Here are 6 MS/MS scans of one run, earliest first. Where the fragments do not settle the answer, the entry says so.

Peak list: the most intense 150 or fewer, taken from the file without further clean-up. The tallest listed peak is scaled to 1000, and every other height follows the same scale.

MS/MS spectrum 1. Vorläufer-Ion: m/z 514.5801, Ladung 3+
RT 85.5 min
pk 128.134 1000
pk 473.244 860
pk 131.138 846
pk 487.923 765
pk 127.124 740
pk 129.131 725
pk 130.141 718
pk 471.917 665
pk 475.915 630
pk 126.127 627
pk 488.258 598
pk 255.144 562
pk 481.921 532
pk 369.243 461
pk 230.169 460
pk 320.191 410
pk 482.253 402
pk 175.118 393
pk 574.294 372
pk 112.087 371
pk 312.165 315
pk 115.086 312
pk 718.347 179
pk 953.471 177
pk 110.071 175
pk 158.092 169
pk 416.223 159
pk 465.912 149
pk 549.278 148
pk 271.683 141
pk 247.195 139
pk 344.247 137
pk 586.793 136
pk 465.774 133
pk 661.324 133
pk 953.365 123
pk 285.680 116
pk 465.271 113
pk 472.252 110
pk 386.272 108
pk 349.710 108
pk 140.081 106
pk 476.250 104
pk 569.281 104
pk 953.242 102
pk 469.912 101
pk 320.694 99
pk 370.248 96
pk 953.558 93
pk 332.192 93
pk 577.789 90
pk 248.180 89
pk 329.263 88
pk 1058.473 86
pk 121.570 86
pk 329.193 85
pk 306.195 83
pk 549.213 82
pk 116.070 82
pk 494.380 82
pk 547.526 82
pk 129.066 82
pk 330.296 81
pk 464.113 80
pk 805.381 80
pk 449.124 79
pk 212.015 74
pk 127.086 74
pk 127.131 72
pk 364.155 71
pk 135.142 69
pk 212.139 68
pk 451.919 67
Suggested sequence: (tmt)-RPSS(ph)SGSTGSGPR - 95%
Chemical formula: C55[13C]4H102N20[15N]O25P
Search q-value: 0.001
Marked peaks: {"128.134": "reporter", "473.244": "y5", "131.138": "reporter", "127.124": "reporter", "129.131": "reporter", "130.141": "reporter", "126.127": "reporter", "255.144": "y2-NH3", "481.921": "prec-H3PO4+++", "230.169": "tag ion", "320.191": "b4-H3PO4++", "482.253": "prec-H3PO4+++ iso1", "175.118": "y1", "574.294": "y6", "112.087": "immonium R-NH3", "312.165": "y3-NH3", "718.347": "y8", "158.092": "y1-NH3", "416.223": "y4", "586.793": "b11-H3PO4++", "661.324": "y7", "285.680": "b3++", "386.272": "b1", "320.694": "b4-H3PO4++ iso1", "1058.473": "y12-H3PO4", "329.193": "y3", "805.381": "y9", "127.131": "reporter"}

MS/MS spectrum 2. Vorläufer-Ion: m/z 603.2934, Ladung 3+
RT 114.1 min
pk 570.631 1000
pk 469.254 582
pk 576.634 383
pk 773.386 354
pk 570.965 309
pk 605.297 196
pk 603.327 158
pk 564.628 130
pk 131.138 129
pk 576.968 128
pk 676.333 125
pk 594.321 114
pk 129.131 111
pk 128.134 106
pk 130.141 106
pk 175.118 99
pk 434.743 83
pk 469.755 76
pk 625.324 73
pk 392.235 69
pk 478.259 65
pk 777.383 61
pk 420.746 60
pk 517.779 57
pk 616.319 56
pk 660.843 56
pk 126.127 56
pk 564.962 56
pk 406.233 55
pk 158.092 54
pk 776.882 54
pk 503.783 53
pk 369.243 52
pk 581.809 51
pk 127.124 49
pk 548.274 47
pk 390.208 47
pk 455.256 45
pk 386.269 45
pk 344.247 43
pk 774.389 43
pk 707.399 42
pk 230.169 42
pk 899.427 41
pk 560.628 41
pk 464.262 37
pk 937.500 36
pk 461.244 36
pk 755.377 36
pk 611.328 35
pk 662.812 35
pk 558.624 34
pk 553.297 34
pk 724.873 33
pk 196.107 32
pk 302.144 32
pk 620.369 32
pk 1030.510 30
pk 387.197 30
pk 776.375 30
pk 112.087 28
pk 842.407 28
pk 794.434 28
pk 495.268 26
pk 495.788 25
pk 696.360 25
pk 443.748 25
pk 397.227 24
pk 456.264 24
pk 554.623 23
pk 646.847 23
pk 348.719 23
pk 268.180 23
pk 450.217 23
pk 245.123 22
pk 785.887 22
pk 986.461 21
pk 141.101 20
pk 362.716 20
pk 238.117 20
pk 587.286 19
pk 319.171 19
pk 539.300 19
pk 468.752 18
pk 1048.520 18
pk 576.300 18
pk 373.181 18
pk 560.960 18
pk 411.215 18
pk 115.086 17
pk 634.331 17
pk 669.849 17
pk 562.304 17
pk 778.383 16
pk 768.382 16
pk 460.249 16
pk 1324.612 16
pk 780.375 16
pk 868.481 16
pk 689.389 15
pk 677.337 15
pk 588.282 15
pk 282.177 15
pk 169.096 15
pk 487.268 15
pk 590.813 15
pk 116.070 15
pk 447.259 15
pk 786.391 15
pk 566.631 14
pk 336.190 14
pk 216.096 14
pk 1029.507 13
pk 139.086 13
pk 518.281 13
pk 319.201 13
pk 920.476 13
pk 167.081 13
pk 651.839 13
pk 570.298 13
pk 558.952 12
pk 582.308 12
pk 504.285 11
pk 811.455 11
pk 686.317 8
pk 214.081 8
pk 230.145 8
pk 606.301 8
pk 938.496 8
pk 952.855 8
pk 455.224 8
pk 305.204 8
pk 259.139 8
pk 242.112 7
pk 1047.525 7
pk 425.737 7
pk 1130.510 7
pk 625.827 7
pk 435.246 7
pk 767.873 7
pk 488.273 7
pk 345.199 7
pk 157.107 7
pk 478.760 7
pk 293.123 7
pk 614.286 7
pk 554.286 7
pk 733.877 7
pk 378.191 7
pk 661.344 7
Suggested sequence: (tmt)-RPPGSSGS(ph)PAGSAAGSR - 99%
Chemical formula: C67[13C]4H120N24[15N]O28P
Marked peaks: {"570.631": "prec-H3PO4+++", "469.254": "b8-H3PO4++", "773.386": "y9", "570.965": "prec-H3PO4+++ iso1", "605.297": "y7", "131.138": "reporter", "676.333": "y8", "129.131": "reporter", "128.134": "reporter", "130.141": "reporter", "175.118": "y1", "434.743": "b7++", "469.755": "b8-H3PO4++ iso1", "625.324": "b12-H3PO4++", "517.779": "b9-H3PO4++", "660.843": "b13-H3PO4++", "126.127": "reporter", "406.233": "b6++", "158.092": "y1-NH3", "581.809": "b11-H3PO4++", "127.124": "reporter", "548.274": "y6", "390.208": "y4", "386.269": "b1", "774.389": "y9 iso1", "707.399": "b5-NH3", "230.169": "tag ion", "899.427": "y11-H3PO4", "937.500": "b8-H3PO4", "461.244": "y5", "755.377": "y9-H2O", "662.812": "y16-H3PO4++", "553.297": "b10-H3PO4++", "724.873": "b15-H3PO4++", "302.144": "y3-NH3", "620.369": "b4-NH3", "387.197": "y9++", "112.087": "immonium R-NH3", "842.407": "y10-H3PO4", "794.434": "b6-NH3", "696.360": "b14-H3PO4++", "397.227": "b6-H2O++", "450.217": "y11-H3PO4++", "245.123": "y2-NH3", "986.461": "y12-H3PO4", "141.101": "PA-CO internal", "362.716": "b5++", "587.286": "y7-H2O", "319.171": "y3", "373.181": "y4-NH3", "768.382": "b16-H3PO4++", "1324.612": "y16-H3PO4", "868.481": "b7", "677.337": "y8 iso1", "282.177": "b3-NH3++", "169.096": "PA internal", "216.096": "AGS internal", "518.281": "b9-H3PO4++ iso1", "319.201": "b4++", "582.308": "b11-H3PO4++ iso1", "811.455": "b6", "606.301": "y7 iso1", "938.496": "b8-H3PO4 iso1", "455.224": "PAGSAA internal", "242.112": "PGS internal", "425.737": "b7-H2O++", "1130.510": "y14-H3PO4", "625.827": "b12-H3PO4++ iso1", "435.246": "b7++ iso1", "157.107": "y1-H2O", "614.286": "y15-H3PO4++", "378.191": "y9-H2O++", "661.344": "b13-H3PO4++ iso1"}

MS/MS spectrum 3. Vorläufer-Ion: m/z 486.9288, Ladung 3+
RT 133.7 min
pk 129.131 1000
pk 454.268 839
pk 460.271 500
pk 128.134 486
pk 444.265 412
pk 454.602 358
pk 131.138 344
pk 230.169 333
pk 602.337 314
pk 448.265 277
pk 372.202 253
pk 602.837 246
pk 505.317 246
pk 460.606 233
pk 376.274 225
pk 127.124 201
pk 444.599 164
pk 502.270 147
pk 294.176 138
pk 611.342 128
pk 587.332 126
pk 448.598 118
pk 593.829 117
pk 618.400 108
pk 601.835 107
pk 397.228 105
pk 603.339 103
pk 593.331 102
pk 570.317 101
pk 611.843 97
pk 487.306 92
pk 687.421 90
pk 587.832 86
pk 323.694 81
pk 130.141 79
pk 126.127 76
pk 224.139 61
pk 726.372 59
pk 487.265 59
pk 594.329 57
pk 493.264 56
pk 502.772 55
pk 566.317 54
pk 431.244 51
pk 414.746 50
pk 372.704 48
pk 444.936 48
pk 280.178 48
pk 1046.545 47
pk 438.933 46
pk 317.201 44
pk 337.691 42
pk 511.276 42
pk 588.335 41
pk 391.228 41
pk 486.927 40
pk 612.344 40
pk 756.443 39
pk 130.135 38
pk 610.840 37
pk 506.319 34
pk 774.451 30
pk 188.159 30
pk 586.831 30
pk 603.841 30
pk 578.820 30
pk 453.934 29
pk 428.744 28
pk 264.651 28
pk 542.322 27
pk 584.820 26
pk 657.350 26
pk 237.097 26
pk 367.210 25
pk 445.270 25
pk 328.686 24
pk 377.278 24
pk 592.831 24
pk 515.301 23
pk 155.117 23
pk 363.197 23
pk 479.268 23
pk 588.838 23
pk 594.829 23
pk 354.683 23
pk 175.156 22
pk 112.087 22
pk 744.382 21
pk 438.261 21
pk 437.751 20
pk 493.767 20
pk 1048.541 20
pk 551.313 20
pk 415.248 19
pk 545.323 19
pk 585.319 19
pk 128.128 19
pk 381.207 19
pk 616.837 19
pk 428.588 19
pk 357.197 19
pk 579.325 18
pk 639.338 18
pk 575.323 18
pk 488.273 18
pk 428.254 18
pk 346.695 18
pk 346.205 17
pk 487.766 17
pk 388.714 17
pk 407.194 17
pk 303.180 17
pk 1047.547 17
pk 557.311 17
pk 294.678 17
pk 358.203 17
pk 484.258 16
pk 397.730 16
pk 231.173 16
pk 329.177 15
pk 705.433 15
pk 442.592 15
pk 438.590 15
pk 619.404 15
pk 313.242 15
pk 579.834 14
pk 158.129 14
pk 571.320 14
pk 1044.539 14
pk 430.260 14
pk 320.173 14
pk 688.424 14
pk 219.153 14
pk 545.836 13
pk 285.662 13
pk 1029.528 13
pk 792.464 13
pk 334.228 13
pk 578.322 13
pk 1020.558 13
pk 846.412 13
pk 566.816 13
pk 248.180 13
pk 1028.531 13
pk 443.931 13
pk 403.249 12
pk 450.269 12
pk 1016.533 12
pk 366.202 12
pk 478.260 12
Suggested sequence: (tmt)-SNRSS(ph)LEK(tmt) - 75%; alternatively (tmt)-SNRS(ph)SLEK(tmt) - 25%
Marked peaks under the best match: {"129.131": "reporter", "454.268": "prec-H3PO4+++", "128.134": "reporter", "454.602": "prec-H3PO4+++ iso1", "131.138": "reporter", "230.169": "tag ion", "372.202": "b5-H3PO4++", "505.317": "y2", "376.274": "y1", "127.124": "reporter", "294.176": "b3++", "618.400": "y3", "570.317": "b3-NH3", "487.306": "y2-H2O", "687.421": "y4-H3PO4", "130.141": "reporter", "126.127": "reporter", "487.265": "prec+++ iso1", "493.264": "b7-H3PO4++", "431.244": "b2", "372.704": "b5-H3PO4++ iso1", "317.201": "b1", "337.691": "b4++", "486.927": "prec+++", "130.135": "reporter", "506.319": "y2 iso1", "774.451": "y5-H3PO4", "428.744": "b6-H3PO4++", "657.350": "b4-NH3", "328.686": "b4-H2O++", "377.278": "y1 iso1", "112.087": "immonium R-NH3", "493.767": "b7-H3PO4++ iso1", "128.128": "reporter", "294.678": "b3++ iso1", "231.173": "tag ion iso1", "329.177": "b4-NH3++", "619.404": "y3 iso1", "571.320": "b3-NH3 iso1", "688.424": "y4-H3PO4 iso1", "285.662": "b3-NH3++", "1029.528": "y6 iso1", "1028.531": "y6", "403.249": "a2"}

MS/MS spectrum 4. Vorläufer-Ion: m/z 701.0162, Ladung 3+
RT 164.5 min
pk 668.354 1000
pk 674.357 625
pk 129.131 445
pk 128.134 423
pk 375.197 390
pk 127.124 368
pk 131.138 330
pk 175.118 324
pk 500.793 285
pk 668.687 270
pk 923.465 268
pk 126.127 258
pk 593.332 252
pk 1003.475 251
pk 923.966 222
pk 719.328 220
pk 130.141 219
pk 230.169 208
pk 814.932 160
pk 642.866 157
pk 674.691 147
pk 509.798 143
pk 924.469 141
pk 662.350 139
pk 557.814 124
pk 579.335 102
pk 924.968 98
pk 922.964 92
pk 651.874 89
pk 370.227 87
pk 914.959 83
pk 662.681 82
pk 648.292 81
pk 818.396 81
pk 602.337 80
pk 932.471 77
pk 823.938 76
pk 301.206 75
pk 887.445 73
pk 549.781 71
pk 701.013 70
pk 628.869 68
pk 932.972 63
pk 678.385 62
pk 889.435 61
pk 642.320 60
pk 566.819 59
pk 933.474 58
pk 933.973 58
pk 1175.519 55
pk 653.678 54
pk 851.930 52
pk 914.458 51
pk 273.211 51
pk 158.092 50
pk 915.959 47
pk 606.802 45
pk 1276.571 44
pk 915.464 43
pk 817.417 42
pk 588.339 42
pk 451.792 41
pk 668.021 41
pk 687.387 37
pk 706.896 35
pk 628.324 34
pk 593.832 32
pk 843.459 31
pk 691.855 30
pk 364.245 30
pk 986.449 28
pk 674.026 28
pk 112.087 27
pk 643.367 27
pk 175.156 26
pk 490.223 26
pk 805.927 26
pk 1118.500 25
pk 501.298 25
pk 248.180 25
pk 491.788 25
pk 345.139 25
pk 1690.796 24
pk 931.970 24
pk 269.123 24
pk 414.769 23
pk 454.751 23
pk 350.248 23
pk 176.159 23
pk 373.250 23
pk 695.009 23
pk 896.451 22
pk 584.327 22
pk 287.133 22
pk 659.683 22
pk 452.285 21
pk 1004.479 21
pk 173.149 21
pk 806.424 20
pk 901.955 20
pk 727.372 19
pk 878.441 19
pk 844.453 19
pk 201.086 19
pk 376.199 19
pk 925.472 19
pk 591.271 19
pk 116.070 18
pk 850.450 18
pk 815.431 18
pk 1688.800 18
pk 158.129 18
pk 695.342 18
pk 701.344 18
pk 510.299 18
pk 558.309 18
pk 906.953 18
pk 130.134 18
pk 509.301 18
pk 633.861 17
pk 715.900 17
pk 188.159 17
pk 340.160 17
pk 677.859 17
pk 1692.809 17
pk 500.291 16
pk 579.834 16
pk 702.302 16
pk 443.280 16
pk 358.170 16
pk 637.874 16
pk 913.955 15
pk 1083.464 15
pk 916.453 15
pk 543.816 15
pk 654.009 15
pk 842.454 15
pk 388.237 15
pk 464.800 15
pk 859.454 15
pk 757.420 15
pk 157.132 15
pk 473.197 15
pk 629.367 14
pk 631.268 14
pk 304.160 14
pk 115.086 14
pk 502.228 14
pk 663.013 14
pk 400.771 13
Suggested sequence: (tmt)-AS(ph)K(tmt)TGDNAVAGTDAER - 99%
Chemical formula: C77[13C]8H144N23[15N]2O34P
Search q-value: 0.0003
Marked peaks: {"668.354": "prec-H3PO4+++", "129.131": "reporter", "128.134": "reporter", "375.197": "y3", "127.124": "reporter", "131.138": "reporter", "175.118": "y1", "500.793": "b6-H3PO4++", "668.687": "prec-H3PO4+++ iso1", "126.127": "reporter", "593.332": "b8-H3PO4++", "1003.475": "y10", "719.328": "y7", "130.141": "reporter", "230.169": "tag ion", "814.932": "b13-H3PO4++", "642.866": "b9-H3PO4++", "557.814": "b7-H3PO4++", "370.227": "b2-H3PO4", "648.292": "y6", "818.396": "y8", "301.206": "b1", "549.781": "b6++", "701.013": "prec+++", "678.385": "b10-H3PO4++", "889.435": "y9", "642.320": "b8++", "1175.519": "y12", "851.930": "y15-H3PO4++", "273.211": "a1", "158.092": "y1-NH3", "606.802": "b7++", "1276.571": "y13", "817.417": "y14++", "706.896": "b11-H3PO4++", "593.832": "b8-H3PO4++ iso1", "691.855": "b9++", "364.245": "b3-H3PO4++", "986.449": "y10-NH3", "112.087": "immonium R-NH3", "643.367": "b9-H3PO4++ iso1", "490.223": "y4", "1118.500": "y11", "501.298": "b6-H3PO4++ iso1", "345.139": "AGTD internal", "414.769": "b4-H3PO4++", "454.751": "b4-H2O++", "695.009": "prec-H2O+++", "287.133": "y2-NH3", "1004.479": "y10 iso1", "727.372": "b10++", "201.086": "AE internal", "376.199": "y3 iso1", "591.271": "y5", "850.450": "b14-H3PO4++", "815.431": "b13-H3PO4++ iso1", "695.342": "prec-H2O+++ iso1", "701.344": "prec+++ iso1", "130.134": "reporter", "443.280": "b5-H3PO4++", "358.170": "y3-NH3", "757.420": "b12-H3PO4++", "473.197": "y4-NH3", "631.268": "y6-NH3", "304.160": "y2"}

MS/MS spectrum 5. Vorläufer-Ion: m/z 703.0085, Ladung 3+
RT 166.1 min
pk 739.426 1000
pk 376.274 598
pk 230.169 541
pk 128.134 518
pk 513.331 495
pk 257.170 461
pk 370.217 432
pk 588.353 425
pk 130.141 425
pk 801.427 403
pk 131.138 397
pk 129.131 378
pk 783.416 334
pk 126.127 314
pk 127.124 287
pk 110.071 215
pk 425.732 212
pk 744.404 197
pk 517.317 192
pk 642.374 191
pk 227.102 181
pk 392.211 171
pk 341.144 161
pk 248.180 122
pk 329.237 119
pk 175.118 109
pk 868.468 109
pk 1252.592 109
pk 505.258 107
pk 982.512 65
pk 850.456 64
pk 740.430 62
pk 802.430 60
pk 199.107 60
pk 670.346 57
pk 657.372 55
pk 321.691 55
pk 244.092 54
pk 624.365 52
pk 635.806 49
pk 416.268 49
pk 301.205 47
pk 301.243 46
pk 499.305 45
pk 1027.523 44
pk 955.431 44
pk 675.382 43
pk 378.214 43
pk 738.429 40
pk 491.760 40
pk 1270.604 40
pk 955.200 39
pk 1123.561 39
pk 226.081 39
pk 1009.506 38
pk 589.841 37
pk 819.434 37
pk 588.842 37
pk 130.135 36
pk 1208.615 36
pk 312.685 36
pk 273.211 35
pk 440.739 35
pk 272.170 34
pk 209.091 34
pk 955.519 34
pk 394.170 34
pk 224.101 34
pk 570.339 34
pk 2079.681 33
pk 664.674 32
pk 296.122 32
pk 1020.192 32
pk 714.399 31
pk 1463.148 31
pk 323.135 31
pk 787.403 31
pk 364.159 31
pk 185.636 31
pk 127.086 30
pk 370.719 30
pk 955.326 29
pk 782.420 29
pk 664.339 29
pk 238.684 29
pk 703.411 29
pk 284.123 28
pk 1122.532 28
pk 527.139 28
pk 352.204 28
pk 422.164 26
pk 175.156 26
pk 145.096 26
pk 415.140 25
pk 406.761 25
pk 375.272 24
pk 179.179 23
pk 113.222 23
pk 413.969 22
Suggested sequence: (tmt)-VSTASS(ph)GPENEPEHK(tmt) - 98%
Chemical formula: C80[13C]8H142N21[15N]2O34P
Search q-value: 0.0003
Marked peaks: {"739.426": "y4", "376.274": "y1", "230.169": "tag ion", "128.134": "reporter", "513.331": "y2", "257.170": "y2++", "370.217": "y4++", "588.353": "b4", "130.141": "reporter", "801.427": "b7-H3PO4", "131.138": "reporter", "129.131": "reporter", "126.127": "reporter", "127.124": "reporter", "110.071": "immonium H", "425.732": "y5-H2O++", "744.404": "b6-H3PO4", "517.317": "b3", "642.374": "y3", "227.102": "PE internal", "341.144": "PEN internal", "329.237": "b1", "868.468": "y5", "982.512": "y6", "850.456": "y5-H2O", "740.430": "y4 iso1", "802.430": "b7-H3PO4 iso1", "199.107": "PE-CO internal", "670.346": "prec-H3PO4+++", "657.372": "b5-H2O", "321.691": "y3++", "244.092": "EN internal", "624.365": "y3-H2O", "416.268": "b2", "301.243": "a1", "499.305": "b3-H2O", "1027.523": "b9-H3PO4", "675.382": "b5", "491.760": "y6++", "1270.604": "b11-H3PO4", "226.081": "EN-H2O internal", "130.135": "reporter", "1208.615": "y8", "312.685": "y3-H2O++", "209.091": "PE-H2O internal", "570.339": "b4-H2O", "323.135": "PEN-H2O internal", "364.159": "PEH internal", "370.719": "y4++ iso1", "284.123": "GPE internal"}

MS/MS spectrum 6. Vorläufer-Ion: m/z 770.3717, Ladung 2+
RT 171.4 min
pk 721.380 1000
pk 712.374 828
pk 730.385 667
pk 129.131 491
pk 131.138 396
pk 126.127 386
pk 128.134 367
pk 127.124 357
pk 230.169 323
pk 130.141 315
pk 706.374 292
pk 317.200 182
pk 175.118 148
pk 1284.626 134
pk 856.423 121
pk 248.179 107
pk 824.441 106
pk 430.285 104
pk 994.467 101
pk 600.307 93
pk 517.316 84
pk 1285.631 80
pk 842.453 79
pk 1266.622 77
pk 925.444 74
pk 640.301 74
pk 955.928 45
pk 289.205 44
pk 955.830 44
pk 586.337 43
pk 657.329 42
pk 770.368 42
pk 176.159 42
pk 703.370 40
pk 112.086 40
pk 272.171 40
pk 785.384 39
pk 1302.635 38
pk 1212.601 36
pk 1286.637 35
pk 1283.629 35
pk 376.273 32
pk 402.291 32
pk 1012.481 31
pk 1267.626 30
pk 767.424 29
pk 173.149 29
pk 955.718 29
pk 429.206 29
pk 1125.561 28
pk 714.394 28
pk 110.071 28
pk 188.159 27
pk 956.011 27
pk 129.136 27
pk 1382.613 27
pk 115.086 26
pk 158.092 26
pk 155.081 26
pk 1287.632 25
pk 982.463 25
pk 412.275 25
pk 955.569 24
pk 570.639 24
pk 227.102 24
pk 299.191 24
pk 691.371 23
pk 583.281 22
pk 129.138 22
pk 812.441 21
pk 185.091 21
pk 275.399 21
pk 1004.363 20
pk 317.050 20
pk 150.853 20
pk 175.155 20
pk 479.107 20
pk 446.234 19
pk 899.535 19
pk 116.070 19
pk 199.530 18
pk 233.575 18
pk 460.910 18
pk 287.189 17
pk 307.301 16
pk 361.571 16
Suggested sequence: (tmt)-SLSS(ph)AGAGPGPSSR - 99%
Chemical formula: C57[13C]4H104N18[15N]O25P
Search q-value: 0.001
Marked peaks: {"721.380": "prec-H3PO4++", "129.131": "reporter", "131.138": "reporter", "126.127": "reporter", "128.134": "reporter", "127.124": "reporter", "230.169": "tag ion", "130.141": "reporter", "317.200": "b1", "175.118": "y1", "856.423": "y10", "430.285": "b2", "600.307": "y6", "517.316": "b3", "842.453": "b8-H3PO4", "925.444": "y11-H3PO4", "640.301": "y7-NH3", "289.205": "a1", "586.337": "b4-H3PO4", "657.329": "y7", "770.368": "prec++", "112.086": "immonium R-NH3", "785.384": "y9", "402.291": "a2", "1012.481": "y12-H3PO4", "429.206": "y4-NH3", "1125.561": "y13-H3PO4", "714.394": "b6-H3PO4", "129.136": "reporter", "158.092": "y1-NH3", "412.275": "b2-H2O", "583.281": "y6-NH3", "129.138": "reporter", "446.234": "y4"}

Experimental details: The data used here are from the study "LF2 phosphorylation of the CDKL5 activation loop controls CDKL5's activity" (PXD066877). Biological source: Chlamydomonas reinhardtii. Experimental condition: method: TMT 6-plex, Q Exactive Plus. The enzyme used for digestion was trypsin. Precursors were fragmented using HCD.